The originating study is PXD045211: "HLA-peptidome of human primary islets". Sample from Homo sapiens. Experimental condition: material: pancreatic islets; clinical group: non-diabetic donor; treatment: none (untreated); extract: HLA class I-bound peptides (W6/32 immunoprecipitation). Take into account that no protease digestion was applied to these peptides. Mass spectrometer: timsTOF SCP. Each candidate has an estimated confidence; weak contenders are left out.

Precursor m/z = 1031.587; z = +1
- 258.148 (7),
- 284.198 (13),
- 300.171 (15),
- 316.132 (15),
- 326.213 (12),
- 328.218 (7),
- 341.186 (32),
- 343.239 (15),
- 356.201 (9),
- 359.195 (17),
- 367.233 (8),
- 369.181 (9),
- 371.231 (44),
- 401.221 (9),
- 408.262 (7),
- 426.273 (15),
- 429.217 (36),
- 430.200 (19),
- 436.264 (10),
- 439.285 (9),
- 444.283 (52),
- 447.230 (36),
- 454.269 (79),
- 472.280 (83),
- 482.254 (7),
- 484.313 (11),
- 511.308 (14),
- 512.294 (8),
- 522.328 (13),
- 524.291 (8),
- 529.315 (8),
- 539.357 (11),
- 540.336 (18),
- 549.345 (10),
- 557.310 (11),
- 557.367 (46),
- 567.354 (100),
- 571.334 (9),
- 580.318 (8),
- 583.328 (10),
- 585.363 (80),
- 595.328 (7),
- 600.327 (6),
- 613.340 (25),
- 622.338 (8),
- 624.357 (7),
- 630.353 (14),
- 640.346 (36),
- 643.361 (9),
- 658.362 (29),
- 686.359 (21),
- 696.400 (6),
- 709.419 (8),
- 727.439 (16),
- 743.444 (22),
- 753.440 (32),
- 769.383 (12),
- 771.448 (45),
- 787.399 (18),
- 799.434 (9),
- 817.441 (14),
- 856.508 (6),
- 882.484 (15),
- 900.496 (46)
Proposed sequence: TLSGLLWEL, probability 99%
Calculated mass: 1030.5699 Da; Backbone bonds with an ion: 6 of 8; Source protein: Argininosuccinate lyase (ASL, P04424); Protein positions: 131-139; Organism: Homo sapiens; Measured neutral mass: 1030.580 Da
Peak identities:
  567.354 b6-H2O
  472.280 b5
  585.363 b6
  454.269 b5-H2O
  444.283 a5
  900.496 b8
  557.367 a6
  771.448 b7
  371.231 LSGL internal
  429.217 y3-H2O
  447.230 y3
  753.440 b7-H2O
  341.186 b4-H2O
  743.444 a7
  359.195 b4
  316.132 WE internal
  300.171 LW internal
  882.484 b8-H2O
  817.441 y7
  284.198 GLL internal
  799.434 y7-H2O
  258.148 LSG internal